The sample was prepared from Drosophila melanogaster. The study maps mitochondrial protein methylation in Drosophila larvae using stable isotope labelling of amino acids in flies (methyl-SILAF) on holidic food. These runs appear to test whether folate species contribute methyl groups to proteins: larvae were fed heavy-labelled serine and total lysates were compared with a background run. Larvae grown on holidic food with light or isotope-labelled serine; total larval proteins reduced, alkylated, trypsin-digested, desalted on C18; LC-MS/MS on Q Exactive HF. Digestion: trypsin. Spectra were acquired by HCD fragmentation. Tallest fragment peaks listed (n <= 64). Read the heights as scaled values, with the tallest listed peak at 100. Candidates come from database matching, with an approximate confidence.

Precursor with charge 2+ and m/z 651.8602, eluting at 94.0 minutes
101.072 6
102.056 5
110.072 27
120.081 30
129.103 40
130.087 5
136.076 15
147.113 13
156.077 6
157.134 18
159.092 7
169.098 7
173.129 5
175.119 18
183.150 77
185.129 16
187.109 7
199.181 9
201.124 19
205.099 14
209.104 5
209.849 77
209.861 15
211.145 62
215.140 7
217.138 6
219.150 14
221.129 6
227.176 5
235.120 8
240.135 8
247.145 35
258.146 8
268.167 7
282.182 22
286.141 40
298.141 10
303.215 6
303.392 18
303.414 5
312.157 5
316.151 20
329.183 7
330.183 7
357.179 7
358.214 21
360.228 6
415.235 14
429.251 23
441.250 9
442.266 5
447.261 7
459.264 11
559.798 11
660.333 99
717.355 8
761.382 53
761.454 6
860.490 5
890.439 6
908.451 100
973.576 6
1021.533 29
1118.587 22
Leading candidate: IAPLFTPSATER
Confidence: 99%
Alternative assignments: n/a
Modified residues: none | Molecular formula: C59H95N15O18 | Theoretical neutral mass: 1301.6980 Da | Precursor mass error: +6.1 ppm | Explained intensity: 45% | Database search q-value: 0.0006 | Protein match: Insulin-degrading enzyme (Ide, P22817) | Protein positions: 143-154 | Protein's organism: Drosophila melanogaster | Measured neutral mass: 1301.706 Da | Residues whose order the peaks leave open: I1-A2, P7-E11
Ions assigned:
imm. E 102.056
imm. F 120.081
a2 157.134
y1 175.119
b2 185.129
b3 282.182
internal TPS 286.141
internal TPSA 357.179
internal PLF 358.214
internal APLF 429.251
internal PLFT 459.264
y10^2 559.798
y6 660.333
y7 761.382
y8-18 890.439
y8 908.451
y9 1021.533
y10 1118.587